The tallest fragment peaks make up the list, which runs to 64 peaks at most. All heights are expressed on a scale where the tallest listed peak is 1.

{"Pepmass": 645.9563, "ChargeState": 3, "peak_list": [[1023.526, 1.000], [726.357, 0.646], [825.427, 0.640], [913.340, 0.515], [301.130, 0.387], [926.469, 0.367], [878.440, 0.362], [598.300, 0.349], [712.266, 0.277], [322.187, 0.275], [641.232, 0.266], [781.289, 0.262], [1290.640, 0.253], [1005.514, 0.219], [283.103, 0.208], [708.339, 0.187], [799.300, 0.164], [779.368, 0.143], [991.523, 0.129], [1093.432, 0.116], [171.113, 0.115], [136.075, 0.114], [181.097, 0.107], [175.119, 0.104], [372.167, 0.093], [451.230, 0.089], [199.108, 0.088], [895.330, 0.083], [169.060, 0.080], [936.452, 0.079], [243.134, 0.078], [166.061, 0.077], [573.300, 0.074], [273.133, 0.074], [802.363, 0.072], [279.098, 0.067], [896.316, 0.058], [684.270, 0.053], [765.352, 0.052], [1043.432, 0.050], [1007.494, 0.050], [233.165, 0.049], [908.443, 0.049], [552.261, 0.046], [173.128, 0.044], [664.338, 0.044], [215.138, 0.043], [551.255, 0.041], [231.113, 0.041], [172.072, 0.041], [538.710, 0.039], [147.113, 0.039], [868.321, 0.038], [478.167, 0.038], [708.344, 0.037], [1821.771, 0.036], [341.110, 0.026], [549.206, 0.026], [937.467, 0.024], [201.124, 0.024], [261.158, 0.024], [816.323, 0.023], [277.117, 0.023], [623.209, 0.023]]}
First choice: YHAN[-17.0265]GDASNPTVQFEFR
Match probability: 70%
Other possibilities: something else, probability 30%
Neutral mass: 1934.847 Da
Peak identities:
Imm-Y 136.075
internal AN[-17.0265] 169.060
internal PT-CO 171.113
internal TV-CO 173.128
y(1) 175.119
internal PT-H2O 181.097
internal PT 199.108
internal TV 201.124
a(2) 273.133
internal FE 277.117
b(2) 301.130
y(2) 322.187
internal AN[-17.0265]GD 341.110
b(3) 372.167
y(3) 451.230
internal PTVQF 573.300
y(4) 598.300
b(6) 641.232
a(7) 684.270
y(5)-H2O 708.344
b(7) 712.266
y(5) 726.357
b(8)-H2O 781.289
b(8) 799.300
y(6) 825.427
b(9)-H2O 895.330
b(9)-NH3 896.316
b(9) 913.340
y(7) 926.469
y(8)-H2O 1005.514
y(8) 1023.526
b(11)-H2O 1093.432

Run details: The sample was obtained from Sordaria macrospora. For digestion, trypsin was used. Measurements were performed with Q Exactive HF as the instrument. Fragment m/z values are singly charged equivalents where a charge could be assigned, and as recorded otherwise.